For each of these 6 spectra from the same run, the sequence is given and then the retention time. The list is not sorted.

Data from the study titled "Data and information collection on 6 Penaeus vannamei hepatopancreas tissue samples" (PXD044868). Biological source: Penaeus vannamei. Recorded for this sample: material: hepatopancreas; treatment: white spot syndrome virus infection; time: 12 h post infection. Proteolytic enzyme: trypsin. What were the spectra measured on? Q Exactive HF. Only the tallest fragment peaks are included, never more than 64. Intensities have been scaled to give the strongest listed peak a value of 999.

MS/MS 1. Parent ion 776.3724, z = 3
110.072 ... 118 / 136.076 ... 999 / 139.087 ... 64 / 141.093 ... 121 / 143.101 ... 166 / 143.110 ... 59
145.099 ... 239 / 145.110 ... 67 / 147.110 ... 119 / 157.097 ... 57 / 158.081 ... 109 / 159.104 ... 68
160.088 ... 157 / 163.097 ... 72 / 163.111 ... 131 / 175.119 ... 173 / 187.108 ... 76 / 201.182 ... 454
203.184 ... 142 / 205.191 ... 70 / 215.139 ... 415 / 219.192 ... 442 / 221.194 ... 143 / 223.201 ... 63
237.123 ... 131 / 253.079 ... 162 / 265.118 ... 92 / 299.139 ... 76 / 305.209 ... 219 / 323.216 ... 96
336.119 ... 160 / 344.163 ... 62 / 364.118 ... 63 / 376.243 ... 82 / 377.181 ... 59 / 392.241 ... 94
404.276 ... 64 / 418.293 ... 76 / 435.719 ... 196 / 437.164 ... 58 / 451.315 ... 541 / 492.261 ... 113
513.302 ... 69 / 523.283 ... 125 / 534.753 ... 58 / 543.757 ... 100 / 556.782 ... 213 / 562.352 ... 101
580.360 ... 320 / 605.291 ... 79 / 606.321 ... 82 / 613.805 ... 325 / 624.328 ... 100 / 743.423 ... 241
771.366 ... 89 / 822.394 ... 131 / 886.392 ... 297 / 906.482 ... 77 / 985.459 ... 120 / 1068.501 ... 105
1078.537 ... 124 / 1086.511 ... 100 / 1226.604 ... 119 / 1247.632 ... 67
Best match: (+304.21)-SMTM(+15.99)DVTYGDYYEK(+304.21) [0.99]
Ions assigned: y1 451.315 | y2 580.360 | y3 743.423 | y4 906.482 | y6 1078.537 | b1 392.241 | b2 523.283 | b3 624.328 | b4 771.366 | b5 886.392 | b6 985.459 | b7 1086.511 | y2-18 562.352 | b3-18 606.321 | b5-64 822.394 | b7-18 1068.501 | internal YGD 336.119 | internal TM(+15.99)D 364.118 | internal TYGD 437.164 | immonium Y 136.076 | cleaved tag 305.209
Retention time: 36.5 min

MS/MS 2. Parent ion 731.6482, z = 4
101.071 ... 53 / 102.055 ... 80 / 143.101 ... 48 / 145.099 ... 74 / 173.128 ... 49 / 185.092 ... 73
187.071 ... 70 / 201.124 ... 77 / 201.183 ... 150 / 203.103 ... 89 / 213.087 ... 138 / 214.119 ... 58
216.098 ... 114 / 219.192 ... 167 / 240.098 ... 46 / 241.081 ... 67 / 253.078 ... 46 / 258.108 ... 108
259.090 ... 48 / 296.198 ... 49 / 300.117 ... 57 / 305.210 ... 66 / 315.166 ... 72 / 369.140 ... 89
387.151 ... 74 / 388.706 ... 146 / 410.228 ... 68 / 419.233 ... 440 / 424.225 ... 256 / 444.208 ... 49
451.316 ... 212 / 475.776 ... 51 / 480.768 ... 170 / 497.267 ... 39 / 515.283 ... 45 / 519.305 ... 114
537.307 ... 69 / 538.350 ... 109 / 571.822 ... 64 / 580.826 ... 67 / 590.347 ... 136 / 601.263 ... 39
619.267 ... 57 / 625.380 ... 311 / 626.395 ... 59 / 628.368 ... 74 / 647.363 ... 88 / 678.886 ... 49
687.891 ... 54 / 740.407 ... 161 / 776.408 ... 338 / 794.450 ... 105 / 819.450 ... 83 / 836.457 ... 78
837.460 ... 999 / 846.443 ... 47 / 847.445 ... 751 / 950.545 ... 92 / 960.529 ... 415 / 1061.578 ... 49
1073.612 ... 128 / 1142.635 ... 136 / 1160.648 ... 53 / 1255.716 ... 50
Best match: (+304.21)-DVAGEAILSITNVEEQLPDSSK(+304.21) [0.99]
Ions assigned: y1 451.316 | y2 538.350 | y3 625.380 | y4 740.407 | y5 837.460 | y5(2+) 419.233 | y6 950.545 | y6(2+) 475.776 | b2 519.305 | b3 590.347 | b4 647.363 | b5 776.408 | b6 847.445 | b7 960.529 | b8 1073.612 | b9 1160.648 | y5-18 819.450 | y5-18(2+) 410.228 | y7-17 1061.578 | b9-18 1142.635 | b10-18 1255.716 | internal LS-28 173.128 | internal PD-28 185.092 | internal GE 187.071 | internal LS 201.124 | internal PD 213.087 | internal NV 214.119 | internal TN 216.098 | internal EQ-18 240.098 | internal EE-18 241.081 | internal EQ 258.108 | internal EE 259.090 | internal PDS 300.117 | internal TNV 315.166 | internal EEQ-18 369.140 | internal EEQ 387.151 | internal TNVE 444.208 | immonium Q 101.071 | immonium E 102.055 | cleaved tag 305.210
Retention time: 54.4 min

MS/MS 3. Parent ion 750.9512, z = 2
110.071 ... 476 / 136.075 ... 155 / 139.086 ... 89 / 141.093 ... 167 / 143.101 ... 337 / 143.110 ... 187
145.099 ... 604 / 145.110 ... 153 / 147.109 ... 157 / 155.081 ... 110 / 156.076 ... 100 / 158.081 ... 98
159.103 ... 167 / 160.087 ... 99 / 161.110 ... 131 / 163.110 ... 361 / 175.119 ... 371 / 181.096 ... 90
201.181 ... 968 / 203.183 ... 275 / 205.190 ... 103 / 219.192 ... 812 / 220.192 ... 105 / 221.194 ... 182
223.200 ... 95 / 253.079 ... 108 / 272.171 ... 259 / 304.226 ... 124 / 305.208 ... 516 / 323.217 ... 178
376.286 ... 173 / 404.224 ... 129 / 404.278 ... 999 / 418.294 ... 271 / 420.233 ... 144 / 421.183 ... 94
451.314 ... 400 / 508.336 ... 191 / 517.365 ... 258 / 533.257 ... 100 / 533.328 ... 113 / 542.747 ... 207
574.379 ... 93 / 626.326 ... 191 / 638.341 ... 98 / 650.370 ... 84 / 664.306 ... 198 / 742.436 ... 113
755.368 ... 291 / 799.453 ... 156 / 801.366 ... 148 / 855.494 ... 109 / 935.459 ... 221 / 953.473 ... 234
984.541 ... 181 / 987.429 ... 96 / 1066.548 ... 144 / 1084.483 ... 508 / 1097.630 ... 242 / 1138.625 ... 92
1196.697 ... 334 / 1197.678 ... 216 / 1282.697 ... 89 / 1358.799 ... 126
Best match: (+304.21)-VLGQGSFGK(+304.21) [0.99]
Ions assigned: y1 451.314 | y2 508.336 | y4 742.436 | y5 799.453 | y7 984.541 | y8 1097.630 | b1 404.278 | b2 517.365 | b3 574.379 | a1 376.286 | cleaved tag 305.208
Retention time: 35.9 min

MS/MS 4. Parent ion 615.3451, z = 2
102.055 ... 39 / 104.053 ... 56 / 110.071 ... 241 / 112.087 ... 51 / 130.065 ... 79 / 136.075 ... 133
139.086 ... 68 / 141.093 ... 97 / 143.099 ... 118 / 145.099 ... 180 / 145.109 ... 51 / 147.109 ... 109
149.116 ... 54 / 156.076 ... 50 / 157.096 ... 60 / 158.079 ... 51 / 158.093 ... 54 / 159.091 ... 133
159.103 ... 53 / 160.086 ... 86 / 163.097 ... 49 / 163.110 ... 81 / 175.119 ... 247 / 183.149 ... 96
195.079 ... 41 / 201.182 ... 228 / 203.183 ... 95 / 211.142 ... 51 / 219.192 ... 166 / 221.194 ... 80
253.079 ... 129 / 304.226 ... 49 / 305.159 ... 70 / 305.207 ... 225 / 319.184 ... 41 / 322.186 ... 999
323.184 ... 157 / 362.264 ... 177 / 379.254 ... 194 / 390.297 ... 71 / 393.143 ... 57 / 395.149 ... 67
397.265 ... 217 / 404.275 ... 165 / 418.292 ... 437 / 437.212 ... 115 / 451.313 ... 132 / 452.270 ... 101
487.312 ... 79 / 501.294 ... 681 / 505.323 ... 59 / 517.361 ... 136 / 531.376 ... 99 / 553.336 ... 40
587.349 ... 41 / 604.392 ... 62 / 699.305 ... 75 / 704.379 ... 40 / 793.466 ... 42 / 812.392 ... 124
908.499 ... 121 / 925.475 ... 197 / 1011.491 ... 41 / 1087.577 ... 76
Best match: (+304.21)-IIFDDFR [0.98]
Ions assigned: y1 175.119 | y2 322.186 | y3 437.212 | y5 699.305 | y6 812.392 | b1 418.292 | b2 531.376 | b4 793.466 | b5 908.499 | y1-17 158.093 | y2-17 305.159 | a1 390.297 | immonium R-17 112.087
Retention time: 50.6 min

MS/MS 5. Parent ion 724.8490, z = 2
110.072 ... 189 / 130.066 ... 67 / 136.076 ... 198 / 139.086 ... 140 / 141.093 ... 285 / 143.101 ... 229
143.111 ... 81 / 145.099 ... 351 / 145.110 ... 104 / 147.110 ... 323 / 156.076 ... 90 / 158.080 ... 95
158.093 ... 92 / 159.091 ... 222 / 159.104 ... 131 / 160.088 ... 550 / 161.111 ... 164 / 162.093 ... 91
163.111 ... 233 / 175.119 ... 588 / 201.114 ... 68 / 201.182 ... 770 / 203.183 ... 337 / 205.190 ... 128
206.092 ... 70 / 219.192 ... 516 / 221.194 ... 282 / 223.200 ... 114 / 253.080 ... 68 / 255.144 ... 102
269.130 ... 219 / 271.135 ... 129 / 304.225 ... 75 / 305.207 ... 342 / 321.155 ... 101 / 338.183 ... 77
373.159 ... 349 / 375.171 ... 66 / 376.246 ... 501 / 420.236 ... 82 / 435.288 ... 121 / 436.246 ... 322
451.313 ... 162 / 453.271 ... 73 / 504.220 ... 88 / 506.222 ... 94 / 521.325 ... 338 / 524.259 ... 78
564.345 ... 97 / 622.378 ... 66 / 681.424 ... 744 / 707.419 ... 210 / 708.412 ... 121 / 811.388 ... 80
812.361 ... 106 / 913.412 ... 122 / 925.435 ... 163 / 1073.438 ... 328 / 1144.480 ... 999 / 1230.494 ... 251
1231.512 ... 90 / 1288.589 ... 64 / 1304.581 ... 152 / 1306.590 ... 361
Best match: (+304.21)-AC(+57.02)TSSNWYR [0.99]
Ions assigned: y1 175.119 | y2 338.183 | y3 524.259 | y6 812.361 | y7 913.412 | y8 1073.438 | b1 376.246 | b5 811.388 | b6 925.435 | y1-17 158.093 | y2-17 321.155 | immonium Y 136.076 | immonium W 159.091
Retention time: 28.9 min

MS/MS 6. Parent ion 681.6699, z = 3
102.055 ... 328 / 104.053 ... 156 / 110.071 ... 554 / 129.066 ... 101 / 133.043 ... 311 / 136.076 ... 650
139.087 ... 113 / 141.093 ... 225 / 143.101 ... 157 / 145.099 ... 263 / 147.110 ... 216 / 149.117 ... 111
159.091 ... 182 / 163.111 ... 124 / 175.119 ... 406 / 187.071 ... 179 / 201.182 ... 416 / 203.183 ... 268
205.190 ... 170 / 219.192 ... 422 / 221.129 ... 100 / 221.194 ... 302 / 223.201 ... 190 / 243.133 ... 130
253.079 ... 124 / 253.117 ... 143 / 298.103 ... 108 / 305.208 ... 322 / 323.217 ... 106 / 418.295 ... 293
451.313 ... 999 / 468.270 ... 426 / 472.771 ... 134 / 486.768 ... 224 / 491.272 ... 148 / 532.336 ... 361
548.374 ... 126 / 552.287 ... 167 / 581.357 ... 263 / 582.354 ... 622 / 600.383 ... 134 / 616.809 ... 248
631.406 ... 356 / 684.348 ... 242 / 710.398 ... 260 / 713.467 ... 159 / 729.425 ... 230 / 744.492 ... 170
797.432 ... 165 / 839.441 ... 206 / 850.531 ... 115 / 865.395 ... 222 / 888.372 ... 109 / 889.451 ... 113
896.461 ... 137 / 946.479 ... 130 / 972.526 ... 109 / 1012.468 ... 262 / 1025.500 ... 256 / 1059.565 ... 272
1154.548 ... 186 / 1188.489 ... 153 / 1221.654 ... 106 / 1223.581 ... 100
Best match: (+304.21)-YLEEGEEC(+57.02)FMK(+304.21) [0.99]
Ions assigned: y1 451.313 | y2 582.354 | y3 729.425 | y4 889.451 | b1 468.270 | b2 581.357 | b3 710.398 | b4 839.441 | b5 896.461 | b6 1025.500 | b7 1154.548 | immonium E 102.055 | immonium M 104.053 | immonium C(cam) 133.043 | immonium Y 136.076 | cleaved tag 305.208
Retention time: 44.1 min